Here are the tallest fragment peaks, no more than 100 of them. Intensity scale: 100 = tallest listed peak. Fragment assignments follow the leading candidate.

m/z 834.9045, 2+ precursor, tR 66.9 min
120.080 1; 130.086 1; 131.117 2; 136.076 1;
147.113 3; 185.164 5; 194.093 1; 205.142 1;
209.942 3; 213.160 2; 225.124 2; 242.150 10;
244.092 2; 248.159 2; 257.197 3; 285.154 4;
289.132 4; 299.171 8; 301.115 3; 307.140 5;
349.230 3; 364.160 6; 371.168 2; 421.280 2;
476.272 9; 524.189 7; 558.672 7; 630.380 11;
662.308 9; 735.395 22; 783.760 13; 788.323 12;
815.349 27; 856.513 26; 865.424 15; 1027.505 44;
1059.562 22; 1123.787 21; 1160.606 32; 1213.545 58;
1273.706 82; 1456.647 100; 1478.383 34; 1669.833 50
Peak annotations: y5 735.395, y7 1027.505, y9 1213.545, y11 1456.647, b2 213.160, y10-H2O²⁺ 662.308, a2 185.164, internal DQG 301.115, imm(F) 120.080, imm(Y) 136.076
Best match: LVDQGEYEWINFR
How sure: 90%
Modified residues: none; Chemical formula: C77H109N19O23; Calculated mass: 1667.7944 Da; Explained intensity: 36%; Cleavages seen: 4 of 12; Protein's organism: Chlamydomonas reinhardtii; Observed mass: 1667.794 Da; Residues whose order the peaks leave open: L1-V2, D3-Q4, G5-E6, Y7-E8, W9-R13

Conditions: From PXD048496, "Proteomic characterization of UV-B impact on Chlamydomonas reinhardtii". Organism of origin: Chlamydomonas reinhardtii. The sample: material: cells, membrane-enriched pellet; treatment: control (UV-B blocked); time: 16 h; medium: High Salt Medium. Digest: trypsin. Measurements were performed with Q Exactive HF as the instrument.